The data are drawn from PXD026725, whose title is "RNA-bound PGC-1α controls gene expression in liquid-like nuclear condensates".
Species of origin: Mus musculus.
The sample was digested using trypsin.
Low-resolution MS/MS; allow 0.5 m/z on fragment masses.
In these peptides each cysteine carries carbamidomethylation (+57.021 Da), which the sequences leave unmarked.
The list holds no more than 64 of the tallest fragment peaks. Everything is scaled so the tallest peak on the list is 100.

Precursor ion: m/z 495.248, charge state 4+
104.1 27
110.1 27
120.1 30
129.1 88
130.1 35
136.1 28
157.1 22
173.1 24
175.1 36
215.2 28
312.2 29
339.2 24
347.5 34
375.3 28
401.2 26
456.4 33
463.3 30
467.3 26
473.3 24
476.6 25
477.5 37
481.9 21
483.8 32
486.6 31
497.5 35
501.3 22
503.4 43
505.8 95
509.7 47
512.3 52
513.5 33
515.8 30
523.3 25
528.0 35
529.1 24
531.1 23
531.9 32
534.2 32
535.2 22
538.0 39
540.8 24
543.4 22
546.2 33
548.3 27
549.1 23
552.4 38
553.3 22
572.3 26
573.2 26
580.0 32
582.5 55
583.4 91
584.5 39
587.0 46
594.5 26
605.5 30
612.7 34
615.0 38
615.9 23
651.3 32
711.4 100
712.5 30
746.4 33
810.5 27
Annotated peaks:
immonium M 104.1
immonium H 110.1
immonium Y 136.1
y1-H2O 157.1
y1 175.1
y3 375.3
y8²⁺ 456.4
b8²⁺ or y13³⁺ 476.6
y4 512.3
b4 552.4
y5 583.4
y5 13C 584.5
y11²⁺ 615.0
b5 651.3
y6 711.4
y6 13C 712.5
y7 810.5
Peptide: MEKYVVDSDTVQAHTVR (99%)
Mods: none | Formula: C84H136N24O29S | Theoretical neutral mass: 1976.9626 Da | Explained intensity: 30% | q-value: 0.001 | Source protein: Synaptopodin-2 (Synpo2, Q91YE8) | Protein positions: 876-892 | Species: Mus musculus | Order not fixed by the main ion series: M1-Y4, D7-D9, T15-V16